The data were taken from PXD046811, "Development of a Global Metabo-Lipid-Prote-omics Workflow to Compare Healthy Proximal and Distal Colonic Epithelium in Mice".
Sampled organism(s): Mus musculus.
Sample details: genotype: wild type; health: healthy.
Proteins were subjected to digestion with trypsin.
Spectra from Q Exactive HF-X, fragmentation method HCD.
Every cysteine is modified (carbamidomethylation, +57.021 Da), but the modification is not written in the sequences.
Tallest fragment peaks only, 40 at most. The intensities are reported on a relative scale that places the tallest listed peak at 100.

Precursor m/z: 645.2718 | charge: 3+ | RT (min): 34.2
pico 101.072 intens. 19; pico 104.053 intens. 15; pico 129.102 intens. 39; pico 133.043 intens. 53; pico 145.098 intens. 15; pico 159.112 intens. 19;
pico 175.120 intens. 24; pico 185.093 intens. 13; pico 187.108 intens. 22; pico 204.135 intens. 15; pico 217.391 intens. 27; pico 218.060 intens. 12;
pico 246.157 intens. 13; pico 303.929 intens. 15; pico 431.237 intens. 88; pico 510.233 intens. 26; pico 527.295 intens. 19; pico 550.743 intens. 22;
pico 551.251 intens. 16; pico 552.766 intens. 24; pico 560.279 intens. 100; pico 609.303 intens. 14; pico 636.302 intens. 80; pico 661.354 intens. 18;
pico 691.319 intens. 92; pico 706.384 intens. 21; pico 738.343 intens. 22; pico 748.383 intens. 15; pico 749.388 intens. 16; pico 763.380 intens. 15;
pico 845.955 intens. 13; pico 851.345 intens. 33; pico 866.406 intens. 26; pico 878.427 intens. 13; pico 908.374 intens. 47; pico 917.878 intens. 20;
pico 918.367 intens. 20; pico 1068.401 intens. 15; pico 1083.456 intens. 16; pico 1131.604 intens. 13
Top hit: VSEGHVEQCGCMEGQAR
ID confidence: 99%
Chemical formula: C74H120N26O29S3 | Monoisotopic mass: 1932.7877 Da | Share of listed intensity explained: 61% | Bonds covered: 13 of 16 | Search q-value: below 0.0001 | From protein: Hepatocyte growth factor activator serine protease (Hgfac, Q9R098) | Location: 217-233 | Observed mass: 1932.794 Da | Order not fixed by the main ion series: E3-H5, G14-Q15
Fragment annotation:
ion	m/z
y1	175.120
y2	246.157
y4	431.237
y5	560.279
y6	691.319
y7	851.345
y8	908.374
y9	1068.401
y16^2	917.878
b2	187.108
b5	510.233
b6	609.303
b7	738.343
b8	866.406
b10	1083.456
a2	159.112
int(CG)	218.060
imm. Q	101.072
imm. M	104.053
imm. C(cam)	133.043